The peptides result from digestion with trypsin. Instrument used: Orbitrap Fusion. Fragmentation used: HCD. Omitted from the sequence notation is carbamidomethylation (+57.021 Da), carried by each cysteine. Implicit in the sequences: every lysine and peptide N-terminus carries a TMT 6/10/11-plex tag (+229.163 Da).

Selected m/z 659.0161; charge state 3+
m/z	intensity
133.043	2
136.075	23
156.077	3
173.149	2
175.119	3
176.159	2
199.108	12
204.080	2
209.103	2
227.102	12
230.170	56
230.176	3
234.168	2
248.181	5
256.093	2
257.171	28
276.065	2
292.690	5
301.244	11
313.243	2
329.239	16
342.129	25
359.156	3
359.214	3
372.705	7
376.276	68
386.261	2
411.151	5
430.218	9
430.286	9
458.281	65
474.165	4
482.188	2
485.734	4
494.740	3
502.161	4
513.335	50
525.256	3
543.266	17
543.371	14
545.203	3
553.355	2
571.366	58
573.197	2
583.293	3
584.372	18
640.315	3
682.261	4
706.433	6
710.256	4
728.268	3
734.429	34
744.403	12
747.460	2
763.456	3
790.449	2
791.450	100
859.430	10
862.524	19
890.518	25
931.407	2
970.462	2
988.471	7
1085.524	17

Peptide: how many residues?
13 residues long.

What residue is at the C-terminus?
Residue: lysine (K).

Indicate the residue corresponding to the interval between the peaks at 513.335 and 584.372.
The match is alanine (A): gap 71.037, residue mass 71.037.

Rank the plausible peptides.
VEIYGVPEDCAHK
Confidence: high, 99%
Close rivals: none found

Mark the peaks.
133.043 immonium C(cam); 136.075 immonium Y; 199.108 int. PE-28; 209.103 int. AH; 227.102 int. PE; 230.170 cleaved tag; 257.171 y2^2+; 276.065 int. DC; 292.690 y3^2+; 301.244 a1; 329.239 b1; 342.129 int. PED; 372.705 y4^2+; 376.276 y1; 430.218 y5^2+; 430.286 a2; 458.281 b2; 485.734 y6-18^2+; 494.740 y6^2+; 502.161 int. PEDC; 513.335 y2; 543.266 y7^2+; 543.371 a3; 553.355 b3-18; 571.366 b3; 573.197 int. PEDCA; 584.372 y3; 706.433 a4; 710.256 int. PEDCAH; 734.429 b4; 744.403 y4; 763.456 a5; 791.450 b5; 859.430 y5; 862.524 a6; 890.518 b6; 970.462 y6-18; 988.471 y6; 1085.524 y7